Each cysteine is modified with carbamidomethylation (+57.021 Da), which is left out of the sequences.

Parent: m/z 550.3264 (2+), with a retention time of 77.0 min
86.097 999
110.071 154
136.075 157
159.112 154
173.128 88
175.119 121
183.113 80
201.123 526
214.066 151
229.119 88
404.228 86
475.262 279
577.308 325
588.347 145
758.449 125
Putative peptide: EVLGLLAAASR
Confidence: confident, 99%
Chemical formula: C48H86N14O15; Explained intensity: 68%; Bond coverage: 6 of 10; Observed mass: 1098.638 Da; Order not fixed by the main ion series: E1-V2, G4-L5, A8-S10
Annotated peaks: Imm-L/I 86.097; a2 201.123; y5 475.262; y6 588.347; y8 758.449; y1 175.119; b2 229.119; y4 404.228

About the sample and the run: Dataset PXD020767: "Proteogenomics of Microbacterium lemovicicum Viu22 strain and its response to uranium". Source organism: Microbacterium sp. LEw-1055. Shotgun proteomics of the bacterium Microbacterium lemovicicum Viu22 exposed to 10 µM uranyl nitrate versus an untreated control, sampled at 30 min, 4 h and 24 h. Proteins were identified against a database derived from the strain's complete genome. Proteins separated by SDS-PAGE, bands sliced and digested with trypsin; peptides analysed by nanoLC-MS/MS on a Q Exactive HF with a 180-min gradient. Recorded for this sample: strain: Viu22. Digestion was done with trypsin. The experiment used Q Exactive HF as its mass spectrometer.